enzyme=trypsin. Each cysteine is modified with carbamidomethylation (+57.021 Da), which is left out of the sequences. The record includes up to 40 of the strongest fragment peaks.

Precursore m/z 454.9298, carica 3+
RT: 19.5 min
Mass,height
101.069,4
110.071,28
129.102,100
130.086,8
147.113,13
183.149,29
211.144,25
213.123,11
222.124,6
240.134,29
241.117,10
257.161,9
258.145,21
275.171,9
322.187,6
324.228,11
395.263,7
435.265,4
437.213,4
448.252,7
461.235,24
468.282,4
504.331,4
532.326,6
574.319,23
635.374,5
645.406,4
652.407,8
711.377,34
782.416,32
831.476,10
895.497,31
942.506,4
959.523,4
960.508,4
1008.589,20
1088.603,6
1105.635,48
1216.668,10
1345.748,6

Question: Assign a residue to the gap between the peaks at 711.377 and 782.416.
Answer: The residue matching the gap of 71.039 is alanine (A), residue mass 71.037.

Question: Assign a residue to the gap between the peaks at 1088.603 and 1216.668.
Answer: The distance between the peaks is 128.065, which fits the residue mass of glutamine (Q), 128.059.

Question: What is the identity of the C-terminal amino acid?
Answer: It is lysine (K).

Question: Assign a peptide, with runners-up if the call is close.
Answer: KEPLLAHLGEQK
Confidence in the match: 0.99

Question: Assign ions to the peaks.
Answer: y1 +K = 147.113, y2 +Q = 275.171, y4 +GE = 461.235, y5 +L = 574.319, y6 +H = 711.377, y7 +A = 782.416, y8 +L = 895.497, y8^2+ = 448.252, y9 +L = 1008.589, y10 +P = 1105.635, b2 +KE = 258.145, b4 +PL = 468.282, b6 +LA = 652.407, b10 = 1088.603, b11 +Q = 1216.668, y1-H2O = 129.102, y1-NH3 = 130.086, y2-H2O = 257.161, b2-H2O = 240.134, b2-NH3 = 241.117, b6-NH3 = 635.374, int PL-CO = 183.149, int PL = 211.144, int LAH = 322.187, int PLL = 324.228, int PLLA = 395.263, int HLGE = 437.213, int PLLAH = 532.326, int PLLAHL = 645.406, imm Q = 101.069, imm H = 110.071

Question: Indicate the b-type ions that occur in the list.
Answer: b2, b4, b6, b10 and b11.